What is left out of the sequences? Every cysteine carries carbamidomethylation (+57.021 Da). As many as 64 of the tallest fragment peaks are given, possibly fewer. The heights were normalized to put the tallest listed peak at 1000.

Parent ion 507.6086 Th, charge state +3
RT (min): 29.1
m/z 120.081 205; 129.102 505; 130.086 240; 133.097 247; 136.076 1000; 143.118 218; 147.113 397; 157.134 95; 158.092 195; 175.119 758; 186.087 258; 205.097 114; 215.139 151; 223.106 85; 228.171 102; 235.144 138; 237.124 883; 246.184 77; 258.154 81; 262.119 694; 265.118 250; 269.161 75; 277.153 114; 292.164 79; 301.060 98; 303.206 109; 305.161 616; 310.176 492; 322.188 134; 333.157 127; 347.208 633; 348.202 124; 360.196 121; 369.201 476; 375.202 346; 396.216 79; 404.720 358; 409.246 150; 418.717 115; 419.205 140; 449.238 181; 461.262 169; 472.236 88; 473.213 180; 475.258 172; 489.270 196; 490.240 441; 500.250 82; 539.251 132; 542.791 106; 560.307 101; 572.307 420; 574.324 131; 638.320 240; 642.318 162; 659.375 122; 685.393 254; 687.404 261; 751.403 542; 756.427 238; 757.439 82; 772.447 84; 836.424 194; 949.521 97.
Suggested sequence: TRKESYAIYVYK (0.99)
Modified residues: none | Mass error: +0.3 ppm | Matched intensity: 28% | Cleavages seen: 7 of 11 | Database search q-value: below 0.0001 | Neutral mass: 1519.804 Da
Annotation: 129.10 (y(1)-H2O), 130.09 (y(1)-NH3), 136.08 (immonium Y), 147.11 (y(1)), 258.15 (b(2)), 292.16 (y(2)-H2O), 310.18 (y(2)), 409.25 (y(3)), 418.72 (b(7) 2+), 475.26 (b(8) 2+), 572.31 (y(4)), 685.39 (y(5)), 756.43 (y(6)), 836.42 (b(7)), 949.52 (b(8))

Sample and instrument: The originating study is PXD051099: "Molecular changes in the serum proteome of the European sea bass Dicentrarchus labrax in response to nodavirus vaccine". Taxonomy: Dicentrarchus labrax. Experimental condition: material: blood serum. Protease for the digest: trypsin. Mass spectrometer: Orbitrap Exploris 480.